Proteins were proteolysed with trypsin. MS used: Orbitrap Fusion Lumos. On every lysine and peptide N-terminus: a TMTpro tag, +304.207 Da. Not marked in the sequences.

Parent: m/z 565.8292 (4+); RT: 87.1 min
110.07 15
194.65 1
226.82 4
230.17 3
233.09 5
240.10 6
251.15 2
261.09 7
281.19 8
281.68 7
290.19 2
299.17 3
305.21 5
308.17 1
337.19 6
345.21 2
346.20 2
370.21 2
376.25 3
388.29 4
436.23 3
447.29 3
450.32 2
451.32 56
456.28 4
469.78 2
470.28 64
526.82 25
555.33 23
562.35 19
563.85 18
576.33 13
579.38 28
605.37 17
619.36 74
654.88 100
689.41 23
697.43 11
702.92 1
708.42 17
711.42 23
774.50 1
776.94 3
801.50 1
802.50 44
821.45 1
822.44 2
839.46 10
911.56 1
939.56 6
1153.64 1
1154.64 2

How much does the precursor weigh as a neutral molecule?
The expression (m/z − 1.00728) × 4 evaluates to 2259.288 Da.

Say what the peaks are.
451.32 = y1; 579.38 = y2; 290.19 = y2²⁺; 708.42 = y3; 839.46 = y4; 376.25 = b1; 447.29 = b2; 576.33 = b3; 689.41 = b4; 802.50 = b5; 939.56 = b6; 470.28 = b6²⁺; 526.82 = b7²⁺; 555.33 = b8²⁺; 619.36 = b9²⁺; 654.88 = b10²⁺; 711.42 = b11²⁺; 776.94 = b12²⁺; 562.35 = y2-NH3; 281.68 = y2-NH3²⁺; 346.20 = y3-NH3²⁺; 821.45 = y4-H2O; 822.44 = y4-NH3; 702.92 = b11-NH3²⁺; 774.50 = a5; 911.56 = a6; 233.09 = int. ME-CO; 251.15 = int. IH; 261.09 = int. ME; 299.17 = int. IGQ; 308.17 = int. HIG; 370.21 = int. IGQA; 436.23 = int. HIGQ; 110.07 = immonium H; 305.21 = cleaved tag

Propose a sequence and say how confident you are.
AAEIIHIGQAIMEQK (confidence 99%)

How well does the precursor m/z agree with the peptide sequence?
Calculated m/z: 565.8299; error: -1.3 ppm.

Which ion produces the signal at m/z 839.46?
The signal at m/z 839.46 is annotated y4: the last 4 residues (MEQK), charge 1+.